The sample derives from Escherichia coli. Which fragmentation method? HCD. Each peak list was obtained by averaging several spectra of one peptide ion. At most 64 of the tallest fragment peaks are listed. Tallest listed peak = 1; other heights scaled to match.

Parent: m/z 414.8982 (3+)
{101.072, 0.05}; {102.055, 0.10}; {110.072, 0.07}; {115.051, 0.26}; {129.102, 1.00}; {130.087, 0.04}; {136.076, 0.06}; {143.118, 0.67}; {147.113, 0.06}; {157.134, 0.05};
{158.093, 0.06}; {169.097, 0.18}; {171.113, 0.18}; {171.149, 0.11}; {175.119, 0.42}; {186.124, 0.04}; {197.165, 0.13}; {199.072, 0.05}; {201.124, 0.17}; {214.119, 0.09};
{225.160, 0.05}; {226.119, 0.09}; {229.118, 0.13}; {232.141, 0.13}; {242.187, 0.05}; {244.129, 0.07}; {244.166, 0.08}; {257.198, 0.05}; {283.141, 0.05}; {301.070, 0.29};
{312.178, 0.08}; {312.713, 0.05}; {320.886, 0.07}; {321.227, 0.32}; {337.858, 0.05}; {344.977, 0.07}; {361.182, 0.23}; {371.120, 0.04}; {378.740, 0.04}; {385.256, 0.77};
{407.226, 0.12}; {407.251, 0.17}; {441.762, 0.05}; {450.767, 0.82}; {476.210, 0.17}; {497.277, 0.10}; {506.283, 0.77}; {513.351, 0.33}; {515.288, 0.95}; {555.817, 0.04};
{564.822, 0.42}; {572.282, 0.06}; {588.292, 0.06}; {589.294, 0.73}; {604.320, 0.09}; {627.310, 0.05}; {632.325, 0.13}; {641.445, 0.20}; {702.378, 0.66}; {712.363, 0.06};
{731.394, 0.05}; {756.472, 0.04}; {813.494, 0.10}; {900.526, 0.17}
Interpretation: (carb)-AVESGDKKPLR
Conf.: 99%
Modifications: carbamylation on the N-terminus
Formula: C52H91N17O18
Calculated mass: 1241.6728 Da
Assigned peaks: {"y1": 175.119, "y3": 385.256, "y4": 513.351, "y5": 641.445, "y5++": 321.227, "y6": 756.472, "y6++": 378.740, "y7": 813.494, "y7++": 407.251, "y8": 900.526, "y8++": 450.767, "y9++": 515.288, "y10++": 564.822, "b1": 115.051, "b2": 214.119, "y1-NH3": 158.093, "y5-NH3++": 312.713, "y8-H2O++": 441.762, "y9-H2O++": 506.283, "y10-H2O++": 555.817, "a2": 186.124, "int(VE-CO)": 201.124, "int(VE)": 229.118, "int(DK)": 244.129, "int(KK)": 257.198, "immonium E": 102.055}